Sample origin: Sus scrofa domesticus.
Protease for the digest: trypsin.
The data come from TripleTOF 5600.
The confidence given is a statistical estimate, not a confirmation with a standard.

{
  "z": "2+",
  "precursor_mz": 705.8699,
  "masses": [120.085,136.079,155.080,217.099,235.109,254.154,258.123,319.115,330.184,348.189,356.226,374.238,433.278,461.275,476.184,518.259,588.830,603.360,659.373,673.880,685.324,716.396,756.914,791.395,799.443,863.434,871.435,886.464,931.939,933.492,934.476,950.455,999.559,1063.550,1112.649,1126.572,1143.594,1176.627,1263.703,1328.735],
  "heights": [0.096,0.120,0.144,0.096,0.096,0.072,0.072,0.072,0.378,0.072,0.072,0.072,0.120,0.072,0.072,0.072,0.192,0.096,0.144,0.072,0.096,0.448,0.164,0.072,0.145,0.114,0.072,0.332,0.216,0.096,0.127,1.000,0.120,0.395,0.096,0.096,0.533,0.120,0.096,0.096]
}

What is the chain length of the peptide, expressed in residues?
The peptide has 13 residues.

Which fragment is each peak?
y9+ 950.455, y7+ 716.396, y10+ 1063.550, y6++ 330.184, y9-CH4SO+ 886.464, y11++ 588.830, y6+ 659.373, internal-GP 155.080, a4+ 433.278, y11+ 1176.627, y8+ 863.434, b2-H2O+ 217.099, b2+ 235.109, b3+ 348.189, y3-H2O+ 356.226, y3+ 374.238, b4+ 461.275

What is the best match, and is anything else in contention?
FSLISM(+15.99)GPSTQVK
Reliability: high